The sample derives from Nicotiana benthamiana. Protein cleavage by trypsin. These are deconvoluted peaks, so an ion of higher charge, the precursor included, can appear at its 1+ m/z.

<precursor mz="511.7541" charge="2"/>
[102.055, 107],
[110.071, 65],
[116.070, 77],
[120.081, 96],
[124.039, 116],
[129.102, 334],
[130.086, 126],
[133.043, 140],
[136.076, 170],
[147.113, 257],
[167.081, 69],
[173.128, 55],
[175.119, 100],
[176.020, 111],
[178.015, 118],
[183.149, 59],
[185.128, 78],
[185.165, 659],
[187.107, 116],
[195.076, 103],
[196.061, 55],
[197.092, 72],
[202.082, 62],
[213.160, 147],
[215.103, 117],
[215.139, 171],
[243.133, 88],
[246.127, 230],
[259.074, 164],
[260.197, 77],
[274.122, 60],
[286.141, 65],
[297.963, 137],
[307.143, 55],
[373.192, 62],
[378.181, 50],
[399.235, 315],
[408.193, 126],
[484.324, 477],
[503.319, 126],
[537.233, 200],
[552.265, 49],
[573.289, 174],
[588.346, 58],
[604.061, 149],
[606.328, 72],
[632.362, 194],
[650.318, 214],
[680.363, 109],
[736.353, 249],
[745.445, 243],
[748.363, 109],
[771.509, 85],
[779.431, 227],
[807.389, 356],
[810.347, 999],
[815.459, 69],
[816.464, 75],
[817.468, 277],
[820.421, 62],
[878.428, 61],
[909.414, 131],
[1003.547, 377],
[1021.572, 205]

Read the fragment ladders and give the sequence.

The precursor ion at m/z 511.7541 carries charge 2+, so its neutral mass is 1021.494 Da.

The y ladder begins at 19.018 (water plus a proton) and is read from the C-terminus:
y1 147.113: +128.095 = K
y3 408.193: +261.080 = tentatively C(+57.02) + T, or M(+15.99) + N, order unknown
y4 537.233: +129.040 = E
y5 650.318: +113.085 = L/I
y6 810.347: +160.029 = C(+57.02)
y7 909.414: +99.067 = V
From the final y ion to the full peptide (MH+): 113.09 = L/I

b series, read from the N-terminus, beginning at a proton (1.007):
b2 213.160: +212.153 = tentatively L/I + V, order unknown
b3 373.192: +160.032 = C(+57.02)

Combined: LVC[+57.0215]LE<gap 261.080>K. These steps give only the mass of each gap. I and L are not distinguished.

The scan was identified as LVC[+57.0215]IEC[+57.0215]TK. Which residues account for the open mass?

The gap of 261.080 is C[+57.0215]T, calculated 261.078.
Whole peptide: calculated 1021.494 Da, measured 1021.494.

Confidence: near certain, 99%
Matched peaks: 810.347: y6, 185.165: a2, 129.102: y1-H2O, 147.113: y1, 650.318: y5, 537.233: y4, 213.160: b2, 133.043: immonium C(cam), 909.414: y7, 130.086: y1-NH3, 408.193: y3, 102.055: immonium E, 373.192: b3